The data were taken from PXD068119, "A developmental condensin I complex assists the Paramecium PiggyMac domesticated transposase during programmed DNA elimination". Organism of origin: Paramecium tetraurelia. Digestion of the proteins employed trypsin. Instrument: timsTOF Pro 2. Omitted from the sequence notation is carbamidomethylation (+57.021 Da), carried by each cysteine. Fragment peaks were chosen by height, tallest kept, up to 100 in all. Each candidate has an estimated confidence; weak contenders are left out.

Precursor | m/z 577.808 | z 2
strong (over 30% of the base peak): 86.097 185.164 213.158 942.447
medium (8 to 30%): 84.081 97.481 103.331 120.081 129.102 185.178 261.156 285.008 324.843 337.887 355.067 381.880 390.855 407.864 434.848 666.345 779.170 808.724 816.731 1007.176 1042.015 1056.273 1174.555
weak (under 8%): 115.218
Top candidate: VIFEEYLNK - probable
Modified residues: none; Precursor neutral mass: 1153.601 Da; Order taken from the database: V1-I2, F3-E4, E5-L7, N8-K9
Fragment annotation:
ion	m/z
y2	261.156
y5	666.345
y7	942.447
b2	213.158
y1-H2O	129.102
a2	185.164
immonium K-NH3	84.081
immonium L/I	86.097
immonium F	120.081